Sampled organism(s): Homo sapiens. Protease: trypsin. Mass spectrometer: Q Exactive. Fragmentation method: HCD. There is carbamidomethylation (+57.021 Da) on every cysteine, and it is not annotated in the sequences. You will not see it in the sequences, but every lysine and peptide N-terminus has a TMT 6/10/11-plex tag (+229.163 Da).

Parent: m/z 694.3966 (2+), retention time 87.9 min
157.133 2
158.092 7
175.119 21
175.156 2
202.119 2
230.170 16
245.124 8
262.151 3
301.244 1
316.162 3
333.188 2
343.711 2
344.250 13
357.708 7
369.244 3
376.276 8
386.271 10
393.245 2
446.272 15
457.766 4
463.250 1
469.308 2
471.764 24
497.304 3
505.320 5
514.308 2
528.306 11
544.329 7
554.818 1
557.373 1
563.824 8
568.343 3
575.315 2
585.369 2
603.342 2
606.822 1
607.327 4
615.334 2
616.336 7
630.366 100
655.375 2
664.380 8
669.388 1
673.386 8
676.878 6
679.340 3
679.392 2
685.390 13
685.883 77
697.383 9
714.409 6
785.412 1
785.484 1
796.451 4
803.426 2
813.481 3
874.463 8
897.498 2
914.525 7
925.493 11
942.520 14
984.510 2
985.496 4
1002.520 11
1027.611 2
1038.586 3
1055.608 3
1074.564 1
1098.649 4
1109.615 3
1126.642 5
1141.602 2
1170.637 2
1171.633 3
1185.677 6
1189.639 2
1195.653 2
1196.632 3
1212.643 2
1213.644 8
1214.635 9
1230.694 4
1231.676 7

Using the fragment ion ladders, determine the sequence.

The precursor has m/z 694.3966 and charge 2+, which gives a neutral mass of 1386.779 Da.

For the y series, read from the C-terminus and start from water plus a proton (19.018):
y1 175.119: +156.101 = R
y2 262.151: +87.032 = S
y3 333.188: +71.037 = A
y4 446.272: +113.084 = L/I
y5 575.315: +129.043 = E
y7 803.426: +228.111 = possibly D + L/I, or E + V, or M + P
y8 874.463: +71.037 = A
y9 1002.520: +128.057 = Q
Spacing between the final y ion and MH+: 385.27 = R with the terminal +229.16

We read the b series from the N-terminus, starting from a proton (1.007):
b1 386.271: +385.264 = R with the terminal +229.16
b3 585.369: +199.098 = possibly A + Q
b4 714.409: +129.040 = E
b5 813.481: +99.072 = V
b6 942.520: +129.039 = E
b7 1055.608: +113.088 = L/I
b8 1126.642: +71.034 = A
From the last b ion to the whole peptide (MH+ - H2O): 243.13 = possibly R + S

We match the spectrum to RQAEVELASR, calculated mass 1386.778 Da. These steps cannot tell L from I.

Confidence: 99%
Peak annotations: {"175.119": "y1", "262.151": "y2", "333.188": "y3", "446.272": "y4", "575.315": "y5", "803.426": "y7", "874.463": "y8", "1002.520": "y9", "386.271": "b1", "585.369": "b3", "714.409": "b4", "813.481": "b5", "942.520": "b6", "471.764": "b6(2+)", "1055.608": "b7", "528.306": "b7(2+)", "1126.642": "b8", "563.824": "b8(2+)", "158.092": "y1-17", "245.124": "y2-17", "316.162": "y3-17", "785.412": "y7-18", "984.510": "y9-18", "985.496": "y9-17", "497.304": "b2-17", "568.343": "b3-17", "697.383": "b4-17", "796.451": "b5-17", "925.493": "b6-17", "463.250": "b6-17(2+)", "1038.586": "b7-17", "1109.615": "b8-17", "554.818": "b8-18(2+)", "1195.653": "b9-18", "557.373": "a3", "785.484": "a5", "914.525": "a6", "1027.611": "a7", "1098.649": "a8", "685.390": "precursor-18(2+)", "685.883": "precursor-17(2+)", "230.170": "intact tag"}